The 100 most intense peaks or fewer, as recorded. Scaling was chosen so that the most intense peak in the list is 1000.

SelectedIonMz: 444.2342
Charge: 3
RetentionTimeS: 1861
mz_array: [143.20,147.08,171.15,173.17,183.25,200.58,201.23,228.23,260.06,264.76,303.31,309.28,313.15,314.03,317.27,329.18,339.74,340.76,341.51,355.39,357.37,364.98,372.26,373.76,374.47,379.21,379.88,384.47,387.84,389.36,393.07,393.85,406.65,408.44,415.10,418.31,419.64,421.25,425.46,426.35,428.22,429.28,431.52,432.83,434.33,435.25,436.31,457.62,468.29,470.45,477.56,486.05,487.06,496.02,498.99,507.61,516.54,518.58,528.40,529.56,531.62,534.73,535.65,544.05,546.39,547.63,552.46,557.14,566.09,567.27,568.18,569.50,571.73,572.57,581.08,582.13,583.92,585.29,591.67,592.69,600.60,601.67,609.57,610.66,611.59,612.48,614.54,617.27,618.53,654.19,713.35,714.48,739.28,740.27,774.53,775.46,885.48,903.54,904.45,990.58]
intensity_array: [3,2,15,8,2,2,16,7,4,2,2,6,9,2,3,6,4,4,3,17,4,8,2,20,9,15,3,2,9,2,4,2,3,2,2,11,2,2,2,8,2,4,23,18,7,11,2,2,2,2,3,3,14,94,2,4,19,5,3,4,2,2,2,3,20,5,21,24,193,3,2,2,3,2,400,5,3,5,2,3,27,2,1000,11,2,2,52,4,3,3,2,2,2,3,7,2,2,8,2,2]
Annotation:
y7(2+): 431.52
y8(2+): 496.02
y9(2+): 552.46
y10(2+): 581.08
y11(2+): 609.57
Peptide: IGGLEDEVSKQR
Probability: 90%
Mods: none; Molecular formula: C55H95N17O21; Monoisotopic mass: 1329.6888 Da; Explained intensity: 67%; Cleavages seen: 5 of 11; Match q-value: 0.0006; Observed mass: 1329.681 Da; Order not fixed by the main ion series: D6-R12

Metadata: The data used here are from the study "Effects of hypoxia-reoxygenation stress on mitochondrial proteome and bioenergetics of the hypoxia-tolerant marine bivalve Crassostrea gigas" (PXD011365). Species of origin: Magallana gigas. The sample: material: gill mitochondria. The peptides come from proteins digested with trypsin. The spectra were recorded with CID fragmentation. The fragment scans are low resolution (about ±0.5 m/z).